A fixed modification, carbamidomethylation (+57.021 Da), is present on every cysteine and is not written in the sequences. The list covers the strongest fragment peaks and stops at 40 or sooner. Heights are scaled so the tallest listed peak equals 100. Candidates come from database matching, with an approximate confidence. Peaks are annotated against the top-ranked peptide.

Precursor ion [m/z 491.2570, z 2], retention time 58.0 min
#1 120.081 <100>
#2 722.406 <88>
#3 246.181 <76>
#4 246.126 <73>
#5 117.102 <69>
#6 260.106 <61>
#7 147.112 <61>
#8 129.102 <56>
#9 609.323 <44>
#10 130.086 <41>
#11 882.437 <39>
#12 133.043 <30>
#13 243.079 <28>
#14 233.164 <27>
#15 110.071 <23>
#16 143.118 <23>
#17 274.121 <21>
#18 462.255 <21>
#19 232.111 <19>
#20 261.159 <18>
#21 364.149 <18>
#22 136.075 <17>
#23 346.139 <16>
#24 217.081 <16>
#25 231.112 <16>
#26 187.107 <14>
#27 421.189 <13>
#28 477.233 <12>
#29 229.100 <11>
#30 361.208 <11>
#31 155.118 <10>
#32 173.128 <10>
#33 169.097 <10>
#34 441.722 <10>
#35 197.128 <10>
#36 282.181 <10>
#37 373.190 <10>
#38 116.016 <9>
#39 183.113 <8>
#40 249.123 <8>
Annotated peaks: {"147.112": "y1+", "246.181": "y2+", "361.208": "y3+", "462.255": "y4+", "609.323": "y5+", "722.406": "y6+", "882.437": "y7+", "441.722": "y7++", "260.106": "b2+", "373.190": "b3+", "129.102": "y1-H2O+", "130.086": "y1-NH3+", "232.111": "a2+", "217.081": "TD internal", "231.112": "FT-H2O internal", "233.164": "LF-CO internal", "246.126": "CL-CO internal", "249.123": "FT internal", "261.159": "LF internal", "274.121": "CL internal", "346.139": "FTD-H2O internal", "364.149": "FTD internal", "421.189": "CLF internal", "477.233": "LFTD internal", "120.081": "F immonium", "133.043": "C(cam) immonium"}
Possible sequences: {"VCLFTDVK": "almost certain, 99%"}
Monoisotopic mass: 980.5001 Da
Error: -0.7 ppm
Precursor neutral mass: 980.499 Da

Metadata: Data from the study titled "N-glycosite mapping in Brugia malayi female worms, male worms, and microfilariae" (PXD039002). The sample under study is from Brugia malayi. The sample: material: microfilariae; time: microfilariae; treatment: PNGase F deglycosylation in 18O water; extract: total tryptic peptides (no enrichment). Protease for the digest: trypsin. How were the spectra acquired? On Q Exactive, using HCD.